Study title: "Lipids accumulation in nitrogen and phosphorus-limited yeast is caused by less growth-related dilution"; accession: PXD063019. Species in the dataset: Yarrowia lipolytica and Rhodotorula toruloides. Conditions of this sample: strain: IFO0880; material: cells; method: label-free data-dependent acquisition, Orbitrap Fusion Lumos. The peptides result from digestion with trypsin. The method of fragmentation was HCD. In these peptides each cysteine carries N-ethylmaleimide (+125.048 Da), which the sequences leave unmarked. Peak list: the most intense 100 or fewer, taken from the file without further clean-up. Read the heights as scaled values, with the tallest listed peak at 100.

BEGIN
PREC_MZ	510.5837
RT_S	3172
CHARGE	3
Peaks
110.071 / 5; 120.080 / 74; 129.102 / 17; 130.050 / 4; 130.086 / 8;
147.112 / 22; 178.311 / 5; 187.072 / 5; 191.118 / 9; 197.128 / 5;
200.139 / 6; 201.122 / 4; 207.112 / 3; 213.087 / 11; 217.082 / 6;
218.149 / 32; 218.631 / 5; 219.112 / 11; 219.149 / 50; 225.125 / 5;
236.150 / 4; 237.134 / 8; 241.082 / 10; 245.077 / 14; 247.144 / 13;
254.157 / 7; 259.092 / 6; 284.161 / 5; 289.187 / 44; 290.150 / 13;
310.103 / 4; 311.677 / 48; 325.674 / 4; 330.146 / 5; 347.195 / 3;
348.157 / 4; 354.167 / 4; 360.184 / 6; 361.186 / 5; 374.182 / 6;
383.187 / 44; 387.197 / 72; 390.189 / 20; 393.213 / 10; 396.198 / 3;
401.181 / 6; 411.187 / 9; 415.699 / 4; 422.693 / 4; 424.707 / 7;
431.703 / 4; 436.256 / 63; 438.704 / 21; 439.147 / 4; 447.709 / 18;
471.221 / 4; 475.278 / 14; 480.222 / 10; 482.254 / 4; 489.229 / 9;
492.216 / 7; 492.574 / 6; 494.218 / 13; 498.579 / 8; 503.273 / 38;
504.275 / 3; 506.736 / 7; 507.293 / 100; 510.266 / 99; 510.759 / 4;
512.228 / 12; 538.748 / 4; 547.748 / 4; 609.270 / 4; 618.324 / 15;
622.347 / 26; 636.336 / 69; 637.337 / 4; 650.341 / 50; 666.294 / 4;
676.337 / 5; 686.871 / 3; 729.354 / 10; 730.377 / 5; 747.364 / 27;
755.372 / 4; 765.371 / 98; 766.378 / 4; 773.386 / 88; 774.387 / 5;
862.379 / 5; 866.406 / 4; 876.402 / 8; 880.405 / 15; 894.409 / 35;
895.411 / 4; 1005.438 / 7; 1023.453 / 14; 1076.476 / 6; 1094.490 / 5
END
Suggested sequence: VHH[Oxidation]LFDEEAFAAK (fairly high)
PTMs: oxidation on H3
Theoretical neutral mass: 1528.7310 Da
Mass error: -1.2 ppm
What each peak is: 110.071 imm H, 120.080 imm F, 129.102 y1-H2O, 130.086 y1-NH3, 147.112 y1, 191.118 int. AF-CO, 200.139 y2-H2O, 201.122 y2-NH3, 217.082 int. DE-CO, 218.149 y2, 218.631 y4^2+, 219.112 int. AF, 237.134 b2, 241.082 int. EE-H2O, 245.077 int. DE, 259.092 int. EE, 289.187 y3, 290.150 int. AFA, 325.674 b5^2+, 330.146 int. EAF-H2O, 348.157 int. EAF, 361.186 int. AFAA, 374.182 b6-H2O^2+, 383.187 b6^2+, 390.189 b3, 431.703 y8-H2O^2+, 436.256 y4, 438.704 b7-H2O^2+, 447.709 b7^2+, 475.278 a4, 503.273 b4, 504.275 b4 13C, 507.293 y5, 512.228 b8^2+, 538.748 b9-H2O^2+, 547.748 b9^2+, 618.324 y6-H2O, 622.347 a5, 636.336 y6, 637.337 y6 13C, 650.341 b5, 765.371 b6, 766.378 b6 13C, 876.402 b7-H2O, 880.405 y8, 894.409 b7, 895.411 b7 13C, 1005.438 b8-H2O, 1023.453 b8, 1076.476 b9-H2O, 1094.490 b9